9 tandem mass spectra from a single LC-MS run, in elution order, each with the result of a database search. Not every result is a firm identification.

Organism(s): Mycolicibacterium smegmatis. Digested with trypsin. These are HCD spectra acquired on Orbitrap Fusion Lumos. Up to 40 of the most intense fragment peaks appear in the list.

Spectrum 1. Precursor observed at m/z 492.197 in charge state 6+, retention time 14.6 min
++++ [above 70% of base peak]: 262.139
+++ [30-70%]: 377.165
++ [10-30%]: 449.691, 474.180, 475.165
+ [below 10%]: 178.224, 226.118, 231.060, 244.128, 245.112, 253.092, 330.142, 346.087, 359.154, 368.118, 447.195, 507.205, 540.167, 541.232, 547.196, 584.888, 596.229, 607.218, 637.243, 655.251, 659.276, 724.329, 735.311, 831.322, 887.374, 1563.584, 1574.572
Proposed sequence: not identified
Observed mass: 2947.138 Da

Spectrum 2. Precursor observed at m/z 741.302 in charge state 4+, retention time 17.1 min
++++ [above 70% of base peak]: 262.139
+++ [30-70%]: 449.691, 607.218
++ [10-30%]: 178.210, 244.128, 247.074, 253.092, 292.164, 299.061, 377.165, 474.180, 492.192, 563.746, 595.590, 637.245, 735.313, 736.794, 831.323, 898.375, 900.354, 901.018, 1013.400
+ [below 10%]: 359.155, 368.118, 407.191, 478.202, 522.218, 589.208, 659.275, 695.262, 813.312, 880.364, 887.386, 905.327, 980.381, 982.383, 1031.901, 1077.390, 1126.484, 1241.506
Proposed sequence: no peptide assigned
Observed mass: 2961.179 Da

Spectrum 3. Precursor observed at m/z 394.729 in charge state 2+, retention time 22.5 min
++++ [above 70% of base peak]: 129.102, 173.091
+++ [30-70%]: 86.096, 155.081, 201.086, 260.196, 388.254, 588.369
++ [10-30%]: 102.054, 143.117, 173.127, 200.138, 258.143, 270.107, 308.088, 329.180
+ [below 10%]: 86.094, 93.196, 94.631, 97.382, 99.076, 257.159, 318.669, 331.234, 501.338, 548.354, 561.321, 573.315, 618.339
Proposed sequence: AESLGAKL
Match confidence: high
Elemental formula: C34H61N9O12
Matched intensity: 65%
Observed mass: 787.443 Da
Residues the ladder does not order: A1-E2
Ion assignments: y2 (260.20), y3 (331.23), y4 (388.25), y5 (501.34), y6 (588.37), b2 (201.09), b7^2 (329.18), b3-H2O (270.11), a2 (173.09), int AK (200.14), int GAK (257.16), int SLG (258.14), L/I immonium (86.10), E immonium (102.05)

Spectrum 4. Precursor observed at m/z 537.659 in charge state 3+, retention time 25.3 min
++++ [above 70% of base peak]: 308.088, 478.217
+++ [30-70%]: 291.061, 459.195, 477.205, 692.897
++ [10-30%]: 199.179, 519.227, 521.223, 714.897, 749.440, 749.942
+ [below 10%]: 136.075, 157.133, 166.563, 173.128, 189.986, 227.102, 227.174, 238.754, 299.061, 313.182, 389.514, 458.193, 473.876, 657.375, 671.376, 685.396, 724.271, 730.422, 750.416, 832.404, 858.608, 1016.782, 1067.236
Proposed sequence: LLATAVAASKAAGTPLR
Match confidence: moderate
Observed mass: 1609.955 Da
Ion assignments: y7 (685.40), y14^2 (657.38), y15^2 (692.90), y16^2 (749.44), b2 (227.17), a2 (199.18), y16^2 13C (749.94)

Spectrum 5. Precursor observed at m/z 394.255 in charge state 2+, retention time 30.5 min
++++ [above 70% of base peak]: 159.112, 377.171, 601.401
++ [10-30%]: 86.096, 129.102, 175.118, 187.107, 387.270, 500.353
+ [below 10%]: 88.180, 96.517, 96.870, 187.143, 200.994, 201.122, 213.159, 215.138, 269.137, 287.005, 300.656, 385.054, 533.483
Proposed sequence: SVTLLVR
Match confidence: moderate
Observed mass: 786.495 Da
Ion assignments: y1 (175.12), y3 (387.27), y4 (500.35), y5 (601.40), b2 (187.11), a2 (159.11), int TL-CO (187.14), int VT (201.12), int LV (213.16), int TL (215.14), L/I immonium (86.10)

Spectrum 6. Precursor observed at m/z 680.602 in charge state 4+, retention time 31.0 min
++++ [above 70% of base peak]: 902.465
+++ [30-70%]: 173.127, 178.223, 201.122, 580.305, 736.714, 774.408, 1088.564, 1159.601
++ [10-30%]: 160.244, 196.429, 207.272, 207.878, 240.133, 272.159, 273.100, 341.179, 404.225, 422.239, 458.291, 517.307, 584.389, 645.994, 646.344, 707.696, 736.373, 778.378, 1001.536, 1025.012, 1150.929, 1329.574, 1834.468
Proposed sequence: none found
Observed mass: 2718.379 Da

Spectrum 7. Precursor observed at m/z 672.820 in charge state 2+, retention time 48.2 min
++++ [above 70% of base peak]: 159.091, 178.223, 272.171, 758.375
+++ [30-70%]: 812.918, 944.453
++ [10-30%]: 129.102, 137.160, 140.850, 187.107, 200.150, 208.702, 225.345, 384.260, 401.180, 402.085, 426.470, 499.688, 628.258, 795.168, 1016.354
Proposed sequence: DVWWAATQDPR
Match confidence: moderate
Observed mass: 1343.625 Da
Ion assignments: y2 (272.17), y7 (758.38), y8 (944.45), b3 (401.18), a2 (187.11), W immonium (159.09)

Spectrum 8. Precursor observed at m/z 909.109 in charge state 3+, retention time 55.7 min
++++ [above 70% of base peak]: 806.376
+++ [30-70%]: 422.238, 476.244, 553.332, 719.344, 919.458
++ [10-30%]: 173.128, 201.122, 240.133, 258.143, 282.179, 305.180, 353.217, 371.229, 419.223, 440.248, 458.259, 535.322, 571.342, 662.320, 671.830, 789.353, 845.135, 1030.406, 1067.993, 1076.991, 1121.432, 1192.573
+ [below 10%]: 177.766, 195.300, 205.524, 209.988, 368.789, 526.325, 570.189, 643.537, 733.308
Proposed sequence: unassigned
Observed mass: 2724.305 Da

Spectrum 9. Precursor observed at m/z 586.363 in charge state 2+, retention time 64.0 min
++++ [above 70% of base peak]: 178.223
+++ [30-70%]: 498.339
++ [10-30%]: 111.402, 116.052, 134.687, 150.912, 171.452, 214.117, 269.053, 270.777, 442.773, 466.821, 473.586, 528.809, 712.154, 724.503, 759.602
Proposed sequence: VNSFLLPLLR
Match confidence: moderate
Observed mass: 1170.711 Da
Ion assignments: y4 (498.34), y6 (724.50), b2 (214.12)